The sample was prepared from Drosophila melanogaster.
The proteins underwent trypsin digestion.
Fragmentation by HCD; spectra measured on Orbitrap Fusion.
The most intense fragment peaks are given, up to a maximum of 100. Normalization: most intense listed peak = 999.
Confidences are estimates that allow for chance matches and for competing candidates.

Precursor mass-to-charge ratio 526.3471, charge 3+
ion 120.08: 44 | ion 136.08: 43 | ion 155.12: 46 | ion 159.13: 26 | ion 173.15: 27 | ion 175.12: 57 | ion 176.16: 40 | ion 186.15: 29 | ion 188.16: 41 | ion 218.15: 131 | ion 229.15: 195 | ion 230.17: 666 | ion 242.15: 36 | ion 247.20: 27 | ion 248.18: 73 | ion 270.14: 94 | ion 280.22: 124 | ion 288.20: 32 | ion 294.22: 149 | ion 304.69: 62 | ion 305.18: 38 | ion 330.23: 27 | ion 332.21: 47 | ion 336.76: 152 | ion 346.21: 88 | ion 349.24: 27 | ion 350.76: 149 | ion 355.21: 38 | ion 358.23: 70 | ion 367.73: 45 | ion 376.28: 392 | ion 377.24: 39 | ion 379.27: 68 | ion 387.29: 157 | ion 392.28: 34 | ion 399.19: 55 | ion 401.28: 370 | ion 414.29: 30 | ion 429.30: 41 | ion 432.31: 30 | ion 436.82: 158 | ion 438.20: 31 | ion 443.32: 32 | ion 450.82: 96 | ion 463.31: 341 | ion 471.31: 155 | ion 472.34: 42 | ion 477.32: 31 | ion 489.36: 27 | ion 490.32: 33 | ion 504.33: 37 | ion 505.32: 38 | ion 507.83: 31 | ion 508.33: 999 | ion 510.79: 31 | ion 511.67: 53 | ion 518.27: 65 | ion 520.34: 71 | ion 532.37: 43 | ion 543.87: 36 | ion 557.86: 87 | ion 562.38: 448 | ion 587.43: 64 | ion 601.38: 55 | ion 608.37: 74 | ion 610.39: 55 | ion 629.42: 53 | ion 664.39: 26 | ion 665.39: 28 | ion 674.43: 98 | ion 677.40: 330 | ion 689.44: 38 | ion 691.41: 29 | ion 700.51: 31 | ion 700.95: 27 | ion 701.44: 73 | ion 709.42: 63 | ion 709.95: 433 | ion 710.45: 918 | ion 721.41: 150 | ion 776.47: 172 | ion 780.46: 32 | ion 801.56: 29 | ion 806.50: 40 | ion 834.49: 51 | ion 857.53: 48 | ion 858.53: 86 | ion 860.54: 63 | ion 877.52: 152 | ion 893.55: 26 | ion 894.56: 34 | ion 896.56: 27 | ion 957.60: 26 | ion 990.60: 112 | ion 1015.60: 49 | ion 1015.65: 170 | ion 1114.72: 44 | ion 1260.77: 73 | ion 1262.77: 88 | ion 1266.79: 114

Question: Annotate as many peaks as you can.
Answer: 376.28 [y1], 463.31 [y2], 562.38 [y3], 677.40 [y4], 776.47 [y5], 877.52 [y6], 990.60 [y7], 587.43 [b1], 294.22 [b1++], 700.51 [b2], 350.76 [b2++], 801.56 [b3], 401.28 [b3++], 450.82 [b4++], 1015.65 [b5], 508.33 [b5++], 1114.72 [b6], 557.86 [b6++], 601.38 [b7++], 392.28 [b3-H2O++], 520.34 [precursor-H2O+++], 230.17 [tag ion]

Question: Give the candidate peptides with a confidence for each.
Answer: (+229.16)-K(+229.16)LTVDVSK(+229.16)
Estimated probability: 99%